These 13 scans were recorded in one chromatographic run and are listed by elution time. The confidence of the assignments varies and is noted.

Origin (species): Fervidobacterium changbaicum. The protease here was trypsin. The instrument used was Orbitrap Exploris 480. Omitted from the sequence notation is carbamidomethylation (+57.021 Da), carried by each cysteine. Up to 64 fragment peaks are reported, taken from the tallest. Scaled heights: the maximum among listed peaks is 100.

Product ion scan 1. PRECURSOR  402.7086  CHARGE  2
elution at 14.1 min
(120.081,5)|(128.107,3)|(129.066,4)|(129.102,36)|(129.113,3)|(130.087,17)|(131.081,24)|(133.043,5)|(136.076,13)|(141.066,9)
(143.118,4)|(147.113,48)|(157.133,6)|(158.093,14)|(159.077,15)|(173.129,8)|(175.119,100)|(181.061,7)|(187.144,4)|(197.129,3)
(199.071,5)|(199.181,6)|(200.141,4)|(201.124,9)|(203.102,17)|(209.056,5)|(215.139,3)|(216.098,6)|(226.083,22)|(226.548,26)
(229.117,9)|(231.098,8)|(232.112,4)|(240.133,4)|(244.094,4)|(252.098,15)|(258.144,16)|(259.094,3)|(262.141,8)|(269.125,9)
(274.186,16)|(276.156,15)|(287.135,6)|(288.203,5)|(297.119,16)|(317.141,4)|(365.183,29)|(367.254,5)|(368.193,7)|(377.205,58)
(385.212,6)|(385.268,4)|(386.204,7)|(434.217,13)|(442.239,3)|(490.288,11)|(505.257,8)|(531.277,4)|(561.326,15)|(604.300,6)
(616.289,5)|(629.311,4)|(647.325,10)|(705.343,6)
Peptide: ENAITEK - 99%
Intensity explained: 35%
Fragment assignments:
129.102  y_1-H2O
130.087  y_1-NH3
147.113  y_1
216.098  a_2
226.083  b_2-H2O
244.094  b_2
258.144  y_2-H2O
276.156  y_2
287.135  a_3
297.119  b_3-H2O
377.205  y_3
490.288  y_4
561.326  y_5

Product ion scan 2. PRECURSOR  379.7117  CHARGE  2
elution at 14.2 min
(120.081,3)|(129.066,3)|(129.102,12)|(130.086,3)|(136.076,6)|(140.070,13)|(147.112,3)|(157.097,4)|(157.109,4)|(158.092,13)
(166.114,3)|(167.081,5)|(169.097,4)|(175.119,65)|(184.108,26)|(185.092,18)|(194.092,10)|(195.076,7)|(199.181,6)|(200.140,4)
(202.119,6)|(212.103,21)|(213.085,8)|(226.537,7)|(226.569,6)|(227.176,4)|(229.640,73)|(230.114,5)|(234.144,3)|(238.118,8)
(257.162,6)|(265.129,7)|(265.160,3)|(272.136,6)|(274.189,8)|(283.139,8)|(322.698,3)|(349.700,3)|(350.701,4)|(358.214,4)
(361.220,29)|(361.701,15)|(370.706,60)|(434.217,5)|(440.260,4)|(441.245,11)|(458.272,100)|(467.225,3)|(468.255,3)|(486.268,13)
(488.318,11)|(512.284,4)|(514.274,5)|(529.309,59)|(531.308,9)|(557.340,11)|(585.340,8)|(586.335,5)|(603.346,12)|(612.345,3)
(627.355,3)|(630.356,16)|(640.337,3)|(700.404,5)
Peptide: QTAPSVR - 99%
Intensity explained: 67%
Fragment assignments:
157.097  int(PS-CO)
157.109  y_1-H2O
158.092  y_1-NH3
167.081  int(PS-H2O)
169.097  int(AP)
175.119  y_1
185.092  int(PS)
202.119  a_2
212.103  b_2-H2O
213.085  b_2-NH3
229.640  y_4^2
230.114  b_2
257.162  y_2-NH3
265.160  y_5^2
274.189  y_2
283.139  b_3-H2O
361.220  y_3
370.706  precursor-H2O^2
440.260  y_4-H2O
441.245  y_4-NH3
458.272  y_4
467.225  b_5-H2O
512.284  y_5-NH3
529.309  y_5
612.345  y_6-H2O
630.356  y_6

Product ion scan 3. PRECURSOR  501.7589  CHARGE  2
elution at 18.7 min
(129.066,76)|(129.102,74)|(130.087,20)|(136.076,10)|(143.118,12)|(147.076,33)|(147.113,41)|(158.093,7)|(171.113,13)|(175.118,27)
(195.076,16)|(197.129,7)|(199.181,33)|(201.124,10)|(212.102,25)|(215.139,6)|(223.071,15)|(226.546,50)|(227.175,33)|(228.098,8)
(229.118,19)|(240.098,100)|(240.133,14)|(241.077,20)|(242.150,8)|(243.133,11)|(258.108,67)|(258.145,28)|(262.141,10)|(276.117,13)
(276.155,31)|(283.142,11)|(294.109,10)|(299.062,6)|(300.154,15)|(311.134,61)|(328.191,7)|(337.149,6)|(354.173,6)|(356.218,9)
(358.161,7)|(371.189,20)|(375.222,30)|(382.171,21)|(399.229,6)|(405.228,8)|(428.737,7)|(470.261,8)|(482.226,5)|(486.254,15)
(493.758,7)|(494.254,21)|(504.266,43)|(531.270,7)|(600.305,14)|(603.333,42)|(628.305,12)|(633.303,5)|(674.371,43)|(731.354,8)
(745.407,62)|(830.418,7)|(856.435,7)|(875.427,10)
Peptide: EQAAVEVQ[+0.9840]K - 99%
Intensity explained: 58%
Fragment assignments:
129.102  y_1-H2O
130.087  y_1-NH3
143.118  int(AV-CO)
147.113  y_1
171.113  int(AV)
201.124  int(VE-CO)
229.118  int(VE)
240.098  b_2-H2O
242.150  int(AAV)
258.108  b_2
258.145  y_2-H2O
276.155  y_2
300.154  int(AVE)
311.134  b_3-H2O
358.161  int(EVQ[+0.9840])
371.189  int(AAVE)
375.222  y_3
382.171  b_4-H2O
482.226  b_5-NH3
486.254  y_4-H2O
504.266  y_4
603.333  y_5
674.371  y_6
745.407  y_7
856.435  y_8-NH3

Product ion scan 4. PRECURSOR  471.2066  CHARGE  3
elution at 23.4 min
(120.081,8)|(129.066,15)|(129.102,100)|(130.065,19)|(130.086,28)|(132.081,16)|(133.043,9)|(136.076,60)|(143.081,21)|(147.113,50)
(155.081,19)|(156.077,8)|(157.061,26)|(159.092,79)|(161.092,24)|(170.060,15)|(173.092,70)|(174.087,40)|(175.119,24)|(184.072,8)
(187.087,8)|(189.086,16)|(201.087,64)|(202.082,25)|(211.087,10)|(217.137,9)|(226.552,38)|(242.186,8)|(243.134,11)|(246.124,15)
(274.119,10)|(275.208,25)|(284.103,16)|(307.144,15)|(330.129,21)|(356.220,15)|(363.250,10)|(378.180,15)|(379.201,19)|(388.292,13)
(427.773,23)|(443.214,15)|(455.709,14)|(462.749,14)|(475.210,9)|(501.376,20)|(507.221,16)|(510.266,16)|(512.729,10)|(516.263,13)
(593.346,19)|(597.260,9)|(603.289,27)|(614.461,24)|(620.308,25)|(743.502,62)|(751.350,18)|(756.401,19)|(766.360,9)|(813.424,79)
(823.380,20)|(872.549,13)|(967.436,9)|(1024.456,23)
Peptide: NSWGGSGYSHTMK - 99%
Intensity explained: 37%
Fragment assignments:
129.102  y_1-H2O
130.086  y_1-NH3
136.076  imm(Y)
147.113  y_1
159.092  imm(W)
174.087  a_2
184.072  b_2-H2O
202.082  b_2
379.201  y_3
455.709  y_8^2
475.210  y_9-H2O^2
512.729  y_10^2
516.263  y_4
597.260  y_11-NH3^2
603.289  y_5
766.360  y_6
823.380  y_7
967.436  y_9
1024.456  y_10

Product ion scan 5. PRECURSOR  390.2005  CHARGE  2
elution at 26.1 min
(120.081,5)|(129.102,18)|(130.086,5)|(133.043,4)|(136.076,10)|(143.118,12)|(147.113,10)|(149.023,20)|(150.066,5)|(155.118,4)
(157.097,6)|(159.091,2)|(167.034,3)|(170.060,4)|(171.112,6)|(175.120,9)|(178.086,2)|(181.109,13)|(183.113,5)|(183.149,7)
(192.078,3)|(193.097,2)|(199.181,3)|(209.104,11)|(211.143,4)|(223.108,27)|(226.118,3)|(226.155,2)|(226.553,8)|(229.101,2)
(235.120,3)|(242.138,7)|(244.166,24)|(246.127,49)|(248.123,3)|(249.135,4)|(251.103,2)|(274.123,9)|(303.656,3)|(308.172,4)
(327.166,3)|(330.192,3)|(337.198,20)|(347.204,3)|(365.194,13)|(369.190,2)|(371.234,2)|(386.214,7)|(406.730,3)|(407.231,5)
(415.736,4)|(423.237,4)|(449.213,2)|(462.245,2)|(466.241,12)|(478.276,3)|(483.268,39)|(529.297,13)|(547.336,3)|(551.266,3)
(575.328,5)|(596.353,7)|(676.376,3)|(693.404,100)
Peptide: not identified

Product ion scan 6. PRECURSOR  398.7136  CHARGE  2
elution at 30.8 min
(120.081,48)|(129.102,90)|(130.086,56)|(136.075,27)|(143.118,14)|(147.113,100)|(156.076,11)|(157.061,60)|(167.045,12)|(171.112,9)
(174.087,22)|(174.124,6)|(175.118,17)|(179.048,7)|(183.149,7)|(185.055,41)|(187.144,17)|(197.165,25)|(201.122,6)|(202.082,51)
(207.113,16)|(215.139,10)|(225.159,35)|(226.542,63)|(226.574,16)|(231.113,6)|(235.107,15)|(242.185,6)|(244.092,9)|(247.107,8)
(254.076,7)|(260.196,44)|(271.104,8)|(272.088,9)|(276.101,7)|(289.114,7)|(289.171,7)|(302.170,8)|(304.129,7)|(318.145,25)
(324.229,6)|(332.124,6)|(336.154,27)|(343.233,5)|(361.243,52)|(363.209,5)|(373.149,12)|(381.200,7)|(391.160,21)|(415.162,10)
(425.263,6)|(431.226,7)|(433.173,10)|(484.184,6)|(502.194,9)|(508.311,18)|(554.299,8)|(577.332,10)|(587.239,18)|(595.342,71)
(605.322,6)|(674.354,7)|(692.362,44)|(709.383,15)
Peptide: SNSFTLK - 99%
Intensity explained: 61%
Fragment assignments:
120.081  imm(F)
129.102  y_1-H2O
130.086  y_1-NH3
147.113  y_1
174.087  a_2
185.055  b_2-NH3
187.144  int(TL-CO)
202.082  b_2
207.113  int(SF-CO)
215.139  int(TL)
235.107  int(SF)
242.185  y_2-H2O
260.196  y_2
271.104  b_3-H2O
272.088  b_3-NH3
289.114  b_3
289.171  y_5-H2O^2
318.145  int(SFT-H2O)
336.154  int(SFT)
343.233  y_3-H2O
361.243  y_3
508.311  y_4
577.332  y_5-H2O
595.342  y_5
692.362  y_6-NH3
709.383  y_6

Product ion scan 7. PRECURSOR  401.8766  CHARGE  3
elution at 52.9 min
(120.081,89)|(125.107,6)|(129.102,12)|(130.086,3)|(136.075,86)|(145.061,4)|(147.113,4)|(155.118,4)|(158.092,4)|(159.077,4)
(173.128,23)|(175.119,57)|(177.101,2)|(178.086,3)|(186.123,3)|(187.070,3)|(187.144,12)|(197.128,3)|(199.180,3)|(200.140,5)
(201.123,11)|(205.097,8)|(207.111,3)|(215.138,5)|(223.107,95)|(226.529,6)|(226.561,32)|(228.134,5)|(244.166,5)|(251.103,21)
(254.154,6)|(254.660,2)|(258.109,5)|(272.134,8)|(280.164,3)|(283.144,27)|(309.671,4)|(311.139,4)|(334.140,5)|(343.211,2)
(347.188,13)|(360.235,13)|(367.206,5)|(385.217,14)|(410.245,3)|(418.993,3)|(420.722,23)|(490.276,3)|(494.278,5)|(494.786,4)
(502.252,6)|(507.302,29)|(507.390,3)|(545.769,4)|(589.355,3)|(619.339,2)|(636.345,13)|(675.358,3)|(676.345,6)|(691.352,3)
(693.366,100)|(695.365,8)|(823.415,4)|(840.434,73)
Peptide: LSYFGEFGKR - 99%
Intensity explained: 80%
Fragment assignments:
120.081  imm(F)
136.075  imm(Y)
158.092  y_1-NH3
159.077  int(GE-CO)
173.128  a_2
175.119  y_1
177.101  int(FG-CO)
186.123  int(GK)
187.070  int(GE)
201.123  b_2
205.097  int(FG)
223.107  int(SY-CO)
251.103  int(SY)
254.154  y_4^2
283.144  int(YF-CO)
309.671  y_5-H2O^2
311.139  int(YF)
334.140  int(FGE)
343.211  y_3-NH3
347.188  y_6^2
360.235  y_3
420.722  y_7^2
490.276  y_4-NH3
502.252  y_8^2
507.302  y_4
545.769  y_9^2
636.345  y_5
675.358  y_6-H2O
676.345  y_6-NH3
693.366  y_6
823.415  y_7-NH3
840.434  y_7

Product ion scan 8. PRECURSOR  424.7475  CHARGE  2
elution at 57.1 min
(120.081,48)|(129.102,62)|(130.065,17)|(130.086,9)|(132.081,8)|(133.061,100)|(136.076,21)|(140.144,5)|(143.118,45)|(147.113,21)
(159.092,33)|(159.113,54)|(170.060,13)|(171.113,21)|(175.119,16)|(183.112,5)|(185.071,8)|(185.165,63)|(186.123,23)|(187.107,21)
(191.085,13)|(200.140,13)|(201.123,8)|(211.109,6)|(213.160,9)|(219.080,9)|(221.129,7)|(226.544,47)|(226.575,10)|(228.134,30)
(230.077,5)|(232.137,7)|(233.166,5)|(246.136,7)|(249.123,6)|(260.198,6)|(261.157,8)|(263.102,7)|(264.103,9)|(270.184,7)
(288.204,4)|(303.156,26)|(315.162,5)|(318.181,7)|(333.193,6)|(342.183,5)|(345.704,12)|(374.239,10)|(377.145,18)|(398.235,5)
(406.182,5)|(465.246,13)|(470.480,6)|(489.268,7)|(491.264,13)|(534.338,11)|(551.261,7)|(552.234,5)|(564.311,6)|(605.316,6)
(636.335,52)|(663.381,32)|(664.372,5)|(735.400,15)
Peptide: LVFDNLK - 95%
Intensity explained: 29%
Fragment assignments:
120.081  imm(F)
129.102  y_1-H2O
130.086  y_1-NH3
147.113  y_1
185.165  a_2
213.160  b_2
260.198  y_2
374.239  y_3
377.145  int(FDN)
489.268  y_4
636.335  y_5
735.400  y_6

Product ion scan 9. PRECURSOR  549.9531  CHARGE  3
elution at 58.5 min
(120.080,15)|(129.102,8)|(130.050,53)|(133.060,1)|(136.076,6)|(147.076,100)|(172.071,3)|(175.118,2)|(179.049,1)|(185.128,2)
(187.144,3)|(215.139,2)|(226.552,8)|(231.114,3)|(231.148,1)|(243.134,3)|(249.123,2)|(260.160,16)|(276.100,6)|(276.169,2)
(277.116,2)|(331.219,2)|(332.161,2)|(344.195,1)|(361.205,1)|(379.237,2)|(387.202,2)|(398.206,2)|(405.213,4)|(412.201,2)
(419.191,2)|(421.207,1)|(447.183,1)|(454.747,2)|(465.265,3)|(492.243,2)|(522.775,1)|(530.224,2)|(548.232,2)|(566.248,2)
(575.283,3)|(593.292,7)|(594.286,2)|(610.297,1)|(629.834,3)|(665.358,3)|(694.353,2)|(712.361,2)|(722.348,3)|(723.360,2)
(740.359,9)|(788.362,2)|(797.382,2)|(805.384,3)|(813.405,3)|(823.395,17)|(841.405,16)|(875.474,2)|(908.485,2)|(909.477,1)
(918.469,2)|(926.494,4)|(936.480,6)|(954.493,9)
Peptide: GNFATIN[+0.9840]GDIVVDRR - 75%
Fragment assignments:
120.080  imm(F)
172.071  b_2
175.118  y_1
331.219  y_2
379.237  y_6^2
465.265  y_8^2
522.775  y_9^2
629.834  y_11^2
665.358  y_12^2

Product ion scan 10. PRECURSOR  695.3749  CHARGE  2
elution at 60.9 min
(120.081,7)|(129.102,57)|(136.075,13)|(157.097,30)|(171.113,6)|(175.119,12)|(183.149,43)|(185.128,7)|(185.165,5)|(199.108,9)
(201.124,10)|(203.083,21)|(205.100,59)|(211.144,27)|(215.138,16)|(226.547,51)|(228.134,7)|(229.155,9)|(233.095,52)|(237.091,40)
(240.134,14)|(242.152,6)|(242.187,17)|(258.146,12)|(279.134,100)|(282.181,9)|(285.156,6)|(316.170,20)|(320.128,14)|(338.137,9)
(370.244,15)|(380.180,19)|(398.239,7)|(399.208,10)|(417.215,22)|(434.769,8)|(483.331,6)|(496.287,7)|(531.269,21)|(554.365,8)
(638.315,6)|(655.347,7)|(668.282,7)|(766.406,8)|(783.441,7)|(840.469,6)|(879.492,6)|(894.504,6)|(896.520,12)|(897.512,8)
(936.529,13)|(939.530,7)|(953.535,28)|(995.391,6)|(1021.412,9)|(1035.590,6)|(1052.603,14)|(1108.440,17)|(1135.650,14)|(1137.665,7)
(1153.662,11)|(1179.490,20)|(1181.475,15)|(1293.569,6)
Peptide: LKQIADNLGVTMS - 99%
Intensity explained: 25%
Fragment assignments:
237.091  y_2
240.134  int(GVT-H2O)
242.187  b_2
258.146  int(GVT)
285.156  int(NLG)
320.128  y_3-H2O
338.137  y_3
370.244  b_3
483.331  b_4
554.365  b_5
766.406  b_7-NH3
783.441  b_7
879.492  b_8-NH3
896.520  b_8
936.529  b_9-NH3
953.535  b_9
1035.590  b_10-NH3
1052.603  b_10
1135.650  b_11-H2O
1153.662  b_11

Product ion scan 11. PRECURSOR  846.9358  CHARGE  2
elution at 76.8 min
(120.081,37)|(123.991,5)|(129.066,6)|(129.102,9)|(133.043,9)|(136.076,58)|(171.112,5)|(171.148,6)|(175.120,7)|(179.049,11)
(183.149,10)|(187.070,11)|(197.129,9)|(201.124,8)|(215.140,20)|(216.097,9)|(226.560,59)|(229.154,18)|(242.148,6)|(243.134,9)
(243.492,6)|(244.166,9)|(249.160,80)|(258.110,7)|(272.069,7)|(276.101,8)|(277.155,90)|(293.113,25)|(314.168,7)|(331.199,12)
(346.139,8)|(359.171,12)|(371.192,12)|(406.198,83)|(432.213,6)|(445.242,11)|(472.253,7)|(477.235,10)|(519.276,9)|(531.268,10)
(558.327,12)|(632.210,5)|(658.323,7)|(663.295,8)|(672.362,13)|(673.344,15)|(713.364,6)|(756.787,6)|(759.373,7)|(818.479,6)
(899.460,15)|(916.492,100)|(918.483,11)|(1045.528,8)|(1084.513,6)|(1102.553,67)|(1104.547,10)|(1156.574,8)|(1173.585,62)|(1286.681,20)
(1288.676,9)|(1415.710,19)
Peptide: IYEIAGEPFNLNSPK with an M+1 precursor - 99%
Intensity explained: 74%
Fragment assignments:
120.081  imm(F)
129.066  int(AG)
129.102  y_1-H2O
136.076  imm(Y)
187.070  int(GE)
215.140  int(EI-CO)
242.148  int(IAG)
243.134  int(EI)
244.166  y_2
249.160  a_2
258.110  int(AGE)
277.155  b_2
293.113  int(YE)
314.168  y_3-NH3
331.199  y_3
359.171  int(PFN)
371.192  int(EIAG)
406.198  b_3
445.242  y_4
472.253  int(PFNL)
477.235  int(YEIA)
519.276  b_4
558.327  y_5
672.362  y_6
899.460  y_8-NH3
916.492  y_8
1045.528  y_9
1102.553  y_10
1156.574  y_11-NH3
1173.585  y_11
1286.681  y_12
1415.710  y_13

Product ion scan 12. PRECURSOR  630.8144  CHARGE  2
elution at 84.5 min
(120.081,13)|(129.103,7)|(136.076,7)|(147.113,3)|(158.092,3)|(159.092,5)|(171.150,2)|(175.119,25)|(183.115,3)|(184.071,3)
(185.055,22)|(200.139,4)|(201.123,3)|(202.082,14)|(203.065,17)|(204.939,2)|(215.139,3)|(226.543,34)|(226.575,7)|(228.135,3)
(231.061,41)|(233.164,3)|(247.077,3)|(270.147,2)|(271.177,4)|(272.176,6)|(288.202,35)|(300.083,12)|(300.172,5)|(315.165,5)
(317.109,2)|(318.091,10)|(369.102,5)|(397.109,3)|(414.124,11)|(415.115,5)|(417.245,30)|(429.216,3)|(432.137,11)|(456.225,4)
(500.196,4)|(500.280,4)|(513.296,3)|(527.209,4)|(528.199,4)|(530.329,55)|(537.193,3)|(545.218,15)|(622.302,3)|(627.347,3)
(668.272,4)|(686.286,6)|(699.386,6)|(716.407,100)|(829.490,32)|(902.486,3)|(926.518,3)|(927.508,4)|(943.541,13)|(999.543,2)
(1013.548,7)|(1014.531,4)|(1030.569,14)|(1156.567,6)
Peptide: DDSNLWIEIR - 99%
Intensity explained: 75%
Fragment assignments:
158.092  y_1-NH3
159.092  imm(W)
175.119  y_1
184.071  int(SN-H2O)
200.139  int(NL-CO)
202.082  int(SN)
203.065  a_2
228.135  int(NL)
231.061  b_2
271.177  y_2-NH3
272.176  int(LW-CO)
288.202  y_2
300.083  b_3-H2O
300.172  int(LW)
315.165  int(SNL)
317.109  int(DSN)
318.091  b_3
414.124  b_4-H2O
417.245  y_3
429.216  int(WIE)
432.137  b_4
513.296  y_4-NH3
527.209  b_5-H2O
528.199  b_5-NH3
530.329  y_4
545.218  b_5
622.302  precursor-NH3^2
699.386  y_5-NH3
716.407  y_5
829.490  y_6
926.518  y_7-NH3
943.541  y_7
1013.548  y_8-NH3
1030.569  y_8

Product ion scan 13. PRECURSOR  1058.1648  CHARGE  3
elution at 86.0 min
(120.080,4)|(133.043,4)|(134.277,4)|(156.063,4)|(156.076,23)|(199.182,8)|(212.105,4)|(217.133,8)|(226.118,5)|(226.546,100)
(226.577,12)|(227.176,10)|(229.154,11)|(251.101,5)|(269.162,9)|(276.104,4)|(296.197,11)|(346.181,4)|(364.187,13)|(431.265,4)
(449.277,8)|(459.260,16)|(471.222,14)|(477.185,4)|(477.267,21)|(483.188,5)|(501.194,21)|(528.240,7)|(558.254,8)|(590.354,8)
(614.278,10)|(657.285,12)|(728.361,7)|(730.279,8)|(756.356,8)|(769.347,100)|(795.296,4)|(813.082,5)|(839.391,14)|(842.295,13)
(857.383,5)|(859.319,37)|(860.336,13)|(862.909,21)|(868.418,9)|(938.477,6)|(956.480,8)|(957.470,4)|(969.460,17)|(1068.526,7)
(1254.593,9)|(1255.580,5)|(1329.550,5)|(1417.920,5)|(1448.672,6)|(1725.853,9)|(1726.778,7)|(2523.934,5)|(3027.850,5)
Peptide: LISYIPQNNM[+15.9949]EEPPFEGEVTVPNSSDIH - 90%
Intensity explained: 55%
Fragment assignments:
120.080  imm(F)
156.076  y_1
199.182  a_2
212.105  int(PN)
226.118  int(PQ)
227.176  b_2
251.101  int(SY)
269.162  y_2
296.197  b_3-H2O
364.187  int(ISY)
449.277  a_4
459.260  b_4-H2O
471.222  y_4
477.267  b_4
501.194  int(PNSSD)
558.254  y_5
590.354  b_5
614.278  int(PNSSDI)
657.285  int(PPFEGE)
730.279  int(PQNNM[+15.9949]E)
769.347  y_7
862.909  y_16^2
868.418  y_8
969.460  y_9
1068.526  y_10
1254.593  y_12
1448.672  b_12
1725.853  b_15-CH4SO